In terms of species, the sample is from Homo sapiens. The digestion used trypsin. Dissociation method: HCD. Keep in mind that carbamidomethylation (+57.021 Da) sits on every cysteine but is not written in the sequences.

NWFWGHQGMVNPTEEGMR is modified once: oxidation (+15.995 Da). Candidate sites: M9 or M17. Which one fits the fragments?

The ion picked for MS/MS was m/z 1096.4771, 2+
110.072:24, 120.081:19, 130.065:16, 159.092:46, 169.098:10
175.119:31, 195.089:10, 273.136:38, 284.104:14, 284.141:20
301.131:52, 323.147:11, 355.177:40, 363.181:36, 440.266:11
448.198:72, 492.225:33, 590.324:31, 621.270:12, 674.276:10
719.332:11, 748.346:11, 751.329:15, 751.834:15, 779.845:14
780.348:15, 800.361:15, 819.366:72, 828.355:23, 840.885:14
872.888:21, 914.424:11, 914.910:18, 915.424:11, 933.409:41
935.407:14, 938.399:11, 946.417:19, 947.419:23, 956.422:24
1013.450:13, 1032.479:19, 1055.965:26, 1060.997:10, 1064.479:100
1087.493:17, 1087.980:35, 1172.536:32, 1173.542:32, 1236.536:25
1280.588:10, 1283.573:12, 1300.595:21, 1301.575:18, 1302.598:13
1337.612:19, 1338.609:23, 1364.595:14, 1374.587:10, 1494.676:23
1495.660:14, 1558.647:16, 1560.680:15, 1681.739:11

Ion(s) y3 at 363.181, y7 at 819.366 and y8 at 933.409: match for M9, no match for M17. Site: M9. Peptide: NWFWGHQGM[Oxidation]VNPTEEGMR.

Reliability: high
Matched peaks: y1 +R at 175.119; y3 +GM at 363.181; y4 +E at 492.225; y5 +E at 621.270; y7 +PT at 819.366; y8 +N at 933.409; y9 +V at 1032.479; y11 +GM[Oxidation] at 1236.536; y12 +Q at 1364.595; y13++ +H at 751.329; y14++ +G at 779.845; y15++ +W at 872.888; y16++ +F at 946.417; b2 +NW at 301.131; b3 +F at 448.198; b6 +WGH at 828.355; b7 +Q at 956.422; b8 +G at 1013.450; y11-CH4SO at 1172.536; y12-CH4SO at 1300.595; y13-CH4SO++ at 719.332; y14-CH4SO at 1494.676; y15-CH4SO++ at 840.885; b2-NH3 at 284.104; b5-NH3 at 674.276; b7-H2O at 938.399; a2 at 273.136; a6 at 800.361; p-CH4SO++ at 1064.479; internal GH at 195.089; internal GHQ at 323.147; imm H at 110.072; imm F at 120.081; imm W at 159.092; y13++ iso1 at 751.834; y14++ iso1 at 780.348; y11-CH4SO iso1 at 1173.542